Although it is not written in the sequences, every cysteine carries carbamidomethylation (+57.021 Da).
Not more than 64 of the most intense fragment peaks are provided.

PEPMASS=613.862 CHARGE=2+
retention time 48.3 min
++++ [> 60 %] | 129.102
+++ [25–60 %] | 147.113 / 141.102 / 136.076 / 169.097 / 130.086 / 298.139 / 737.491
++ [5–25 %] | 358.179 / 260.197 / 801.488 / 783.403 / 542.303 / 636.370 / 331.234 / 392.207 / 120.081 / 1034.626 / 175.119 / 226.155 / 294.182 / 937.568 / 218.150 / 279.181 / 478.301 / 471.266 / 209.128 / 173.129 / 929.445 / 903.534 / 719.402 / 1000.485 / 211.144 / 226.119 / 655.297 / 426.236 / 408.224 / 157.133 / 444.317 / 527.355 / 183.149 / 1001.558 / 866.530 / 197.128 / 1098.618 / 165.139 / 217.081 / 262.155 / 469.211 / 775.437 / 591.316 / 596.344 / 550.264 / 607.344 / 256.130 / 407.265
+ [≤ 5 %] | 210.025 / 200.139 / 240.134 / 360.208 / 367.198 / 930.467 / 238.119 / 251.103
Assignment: KPAEPLM[+15.9949]IAIK - 99%
Theoretical neutral mass: 1225.7104 Da
Share of listed intensity explained: 57%
Bond coverage: 8 of 10
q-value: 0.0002
From protein: Large ribosomal subunit protein uL13 (rplM, Q73PE7)
Location: 96-106
Protein's organism: Treponema denticola
Neutral mass: 1225.709 Da
Order not shown by the fragments: A3-E4, P5-L6
Peak assignments:
mz,ion
129.102,y1-H2O
130.086,y1-NH3
147.113,y1
209.128,b2-NH3
226.155,b2
260.197,y2
279.181,b3-H2O
298.139,PAE internal
331.234,y3
358.179,PLM[+15.9949] internal
392.207,b7 2+
408.224,b4-H2O
426.236,b4
444.317,y4
471.266,PLM[+15.9949]I internal
527.355,y5-CH4SO
542.303,PLM[+15.9949]IA internal
636.370,b6
737.491,y7-CH4SO
783.403,b7
801.488,y7
866.530,y8-CH4SO
903.534,b9-CH4SO
937.568,y9-CH4SO
1034.626,y10-CH4SO
1098.618,y10

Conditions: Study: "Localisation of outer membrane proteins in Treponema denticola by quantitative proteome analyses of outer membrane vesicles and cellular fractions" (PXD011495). The sample was prepared from Treponema denticola ATCC 35405. Experimental condition: strain: ATCC 35405. enzyme=trypsin. Recorded on Q Exactive.